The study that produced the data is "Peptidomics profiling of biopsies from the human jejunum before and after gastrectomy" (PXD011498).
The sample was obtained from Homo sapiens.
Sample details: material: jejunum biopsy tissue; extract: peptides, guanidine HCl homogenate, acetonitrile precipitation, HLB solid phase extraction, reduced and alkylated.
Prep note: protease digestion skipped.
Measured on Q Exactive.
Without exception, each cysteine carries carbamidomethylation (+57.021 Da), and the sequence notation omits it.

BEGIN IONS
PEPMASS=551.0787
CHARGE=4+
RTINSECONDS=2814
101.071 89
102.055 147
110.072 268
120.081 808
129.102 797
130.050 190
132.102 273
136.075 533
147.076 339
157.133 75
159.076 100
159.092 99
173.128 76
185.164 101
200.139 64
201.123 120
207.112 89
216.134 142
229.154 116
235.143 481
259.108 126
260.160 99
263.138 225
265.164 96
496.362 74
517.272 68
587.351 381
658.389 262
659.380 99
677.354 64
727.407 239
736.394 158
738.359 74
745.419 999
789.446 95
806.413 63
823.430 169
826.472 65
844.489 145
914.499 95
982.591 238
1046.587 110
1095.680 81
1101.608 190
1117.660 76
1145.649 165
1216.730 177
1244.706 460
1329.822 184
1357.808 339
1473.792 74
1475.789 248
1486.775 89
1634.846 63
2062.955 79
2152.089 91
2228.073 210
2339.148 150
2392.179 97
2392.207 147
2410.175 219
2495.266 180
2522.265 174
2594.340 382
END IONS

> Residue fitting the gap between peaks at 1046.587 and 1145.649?
A residue mass of 99.068, that of valine (V), matches the observed gap of 99.062.

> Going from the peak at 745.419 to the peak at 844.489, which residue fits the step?
The spacing of 99.070 matches valine (V), whose residue mass is 99.068.

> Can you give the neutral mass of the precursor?
Neutral mass: 2200.286 Da; formula: (m/z − 1.00728) × 4.

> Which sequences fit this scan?
YVSKPTLKEVVIVSATRTPI
Confidence: 0.99

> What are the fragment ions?
102.055 is E immonium, 132.102 is y1, 136.075 is Y immonium, 229.154 is y2, 235.143 is a2, 263.138 is b2, 587.351 is y5, 658.389 is y6, 727.407 is y7-H2O, 745.419 is y7, 789.446 is b7, 826.472 is y8-H2O, 844.489 is y8, 1046.587 is b9, 1117.660 is a10, 1145.649 is b10, 1357.808 is b12

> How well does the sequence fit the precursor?
The computed m/z is 551.0781; the error is therefore +1.2 ppm.

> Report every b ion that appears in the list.
b2, b7, b9, b10 and b12.

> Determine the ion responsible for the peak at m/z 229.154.
Peak m/z 229.154 -> y2: the last 2 residues (PI), charge 1+.